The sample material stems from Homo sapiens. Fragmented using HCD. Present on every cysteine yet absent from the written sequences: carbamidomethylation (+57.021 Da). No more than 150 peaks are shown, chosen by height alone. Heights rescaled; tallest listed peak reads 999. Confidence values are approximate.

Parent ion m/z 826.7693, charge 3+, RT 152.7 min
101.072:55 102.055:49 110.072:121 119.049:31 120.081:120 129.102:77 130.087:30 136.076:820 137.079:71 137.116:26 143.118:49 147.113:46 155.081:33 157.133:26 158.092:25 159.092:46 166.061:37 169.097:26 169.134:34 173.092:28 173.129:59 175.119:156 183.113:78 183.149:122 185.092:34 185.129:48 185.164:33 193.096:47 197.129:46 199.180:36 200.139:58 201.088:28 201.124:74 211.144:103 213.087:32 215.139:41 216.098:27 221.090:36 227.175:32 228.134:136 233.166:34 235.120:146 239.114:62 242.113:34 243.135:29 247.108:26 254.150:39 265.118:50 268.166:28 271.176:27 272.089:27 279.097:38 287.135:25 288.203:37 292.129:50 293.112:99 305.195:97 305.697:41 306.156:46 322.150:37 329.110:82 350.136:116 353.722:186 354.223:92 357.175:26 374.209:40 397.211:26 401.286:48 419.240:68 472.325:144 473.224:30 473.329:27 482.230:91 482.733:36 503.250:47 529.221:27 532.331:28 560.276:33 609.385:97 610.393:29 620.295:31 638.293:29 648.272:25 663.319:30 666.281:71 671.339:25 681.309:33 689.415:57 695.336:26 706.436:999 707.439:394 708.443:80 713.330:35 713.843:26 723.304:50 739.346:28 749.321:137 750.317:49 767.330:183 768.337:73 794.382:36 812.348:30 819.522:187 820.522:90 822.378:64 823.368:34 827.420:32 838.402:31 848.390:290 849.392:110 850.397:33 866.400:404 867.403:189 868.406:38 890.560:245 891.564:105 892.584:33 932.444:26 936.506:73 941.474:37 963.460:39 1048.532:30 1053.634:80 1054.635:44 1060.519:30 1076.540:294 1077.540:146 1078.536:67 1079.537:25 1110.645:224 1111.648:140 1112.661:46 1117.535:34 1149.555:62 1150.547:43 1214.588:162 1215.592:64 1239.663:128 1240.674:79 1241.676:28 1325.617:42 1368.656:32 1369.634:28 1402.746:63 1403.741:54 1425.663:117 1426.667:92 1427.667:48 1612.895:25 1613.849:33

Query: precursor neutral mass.
2477.286 Da, calculated as (m/z − 1.00728) × 3.

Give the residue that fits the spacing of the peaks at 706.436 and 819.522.
A residue mass of 113.084, that of leucine or isoleucine (L/I), matches the observed gap of 113.086.

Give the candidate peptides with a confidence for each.
SGDGVTHIVPIYEGYALPHAILR
Probability: 0.90

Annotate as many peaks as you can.
  175.12 y1
  288.20 y2
  401.29 y3
  472.33 y4
  609.39 y5
  305.20 y5^2+
  706.44 y6
  353.72 y6^2+
  819.52 y7
  890.56 y8
  1110.65 y10
  1402.75 y12
  1612.90 y14
  158.09 y1-17
  271.18 y2-17
  689.42 y6-17
  1239.66 precursor^2+
  157.13 int. AL-28
  169.13 int. VP-28
  173.13 int. VT-28
  183.11 int. VT-18
  183.15 int. PI-28
  185.13 int. AL
  197.13 int. VP
  199.18 int. IL-28
  201.12 int. VT
  211.14 int. PI
  227.18 int. IL
  235.12 int. PH
  239.11 int. TH
  265.12 int. YE-28
  292.13 int. GYA
  293.11 int. YE
  306.16 int. PHA
  350.14 int. YEG
  374.21 int. PIY
  419.24 int. ALPH
  503.25 int. PIYE
  102.06 imm E
  110.07 imm H
  136.08 imm Y
  137.08 imm Y isotope
  305.70 y5^2+ isotope
  354.22 y6^2+ isotope
  473.33 y4 isotope
  610.39 y5 isotope
  707.44 y6 isotope
  708.44 y6 2nd isotope
  820.52 y7 isotope
  891.56 y8 isotope
  1111.65 y10 isotope
  1403.74 y12 isotope

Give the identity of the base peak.
That's y6 at m/z 706.436, in other words the last 6 residues (PHAILR), charge 1+.

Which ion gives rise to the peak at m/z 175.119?
m/z: 175.119 | Ion: y1 | Description: the last residue (R), charge 1+

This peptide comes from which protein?
Beta-actin-like protein 2 (ACTBL2, Q562R1), residues 156 to 178.

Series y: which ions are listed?
y1, y2, y3, y4, y5, y6, y7, y8, y10, y12 and y14.